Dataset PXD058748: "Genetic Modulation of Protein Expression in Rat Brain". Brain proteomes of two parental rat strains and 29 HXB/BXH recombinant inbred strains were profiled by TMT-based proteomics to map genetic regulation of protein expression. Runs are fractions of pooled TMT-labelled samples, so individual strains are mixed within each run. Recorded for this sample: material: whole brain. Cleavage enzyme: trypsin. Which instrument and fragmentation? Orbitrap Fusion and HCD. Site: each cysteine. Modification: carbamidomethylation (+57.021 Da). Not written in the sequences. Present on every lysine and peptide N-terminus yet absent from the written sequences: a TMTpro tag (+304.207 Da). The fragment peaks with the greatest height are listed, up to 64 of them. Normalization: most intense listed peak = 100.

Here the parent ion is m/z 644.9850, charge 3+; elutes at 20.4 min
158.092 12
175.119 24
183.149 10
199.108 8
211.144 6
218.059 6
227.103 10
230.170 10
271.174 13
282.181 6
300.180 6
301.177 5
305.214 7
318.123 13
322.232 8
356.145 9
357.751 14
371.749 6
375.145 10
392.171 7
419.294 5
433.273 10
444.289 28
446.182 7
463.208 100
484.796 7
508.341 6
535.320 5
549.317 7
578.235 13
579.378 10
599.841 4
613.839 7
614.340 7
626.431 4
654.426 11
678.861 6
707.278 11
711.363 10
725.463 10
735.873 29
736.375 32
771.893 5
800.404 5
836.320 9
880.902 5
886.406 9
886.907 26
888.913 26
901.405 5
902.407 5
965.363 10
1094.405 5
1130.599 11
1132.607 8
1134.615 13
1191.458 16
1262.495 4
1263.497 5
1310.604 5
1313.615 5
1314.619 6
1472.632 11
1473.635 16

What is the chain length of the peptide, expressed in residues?
It has 14 residues.

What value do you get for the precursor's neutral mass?
1931.933 Da, from (m/z − 1.00728) × 3.

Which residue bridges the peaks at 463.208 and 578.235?
gap=115.027; residue=aspartate (D); residue mass=115.027

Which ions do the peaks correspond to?
y1 +R = 175.119, y3 +GC = 392.171, y4 +A = 463.208, y5 +D = 578.235, y6 +E = 707.278, y7 +E = 836.320, y8 +E = 965.363, y9 +E = 1094.405, y10 +P = 1191.458, y11 +A = 1262.495, y13 +PL = 1472.632, b4²⁺ = 371.749, b6²⁺ +PE = 484.796, b7²⁺ +E = 549.317, b8²⁺ +E = 613.839, b10²⁺ +ED = 735.873, y1-NH3 = 158.092, y2-NH3 = 318.123, y3-NH3 = 375.145, y4-NH3 = 446.182, b2-NH3²⁺ = 271.174, b3-NH3 = 654.426, b4-NH3 = 725.463, int PL-CO = 183.149, int PE-CO = 199.108, int PL = 211.144, int GC = 218.059, int PE = 227.103, int PLA = 282.181, int PEE = 356.145, tag ion = 305.214, b8²⁺ M+1 = 614.340, b10²⁺ M+1 = 736.375, y11 M+1 = 1263.497, y13 M+1 = 1473.635

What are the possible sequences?
RPLAPEEEEDAGCR
Estimated confidence: 99%
Also possible: -

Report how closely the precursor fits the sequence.
With a calculated m/z of 644.9850, the error comes to 0.0 ppm.

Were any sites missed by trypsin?
No missed cleavages.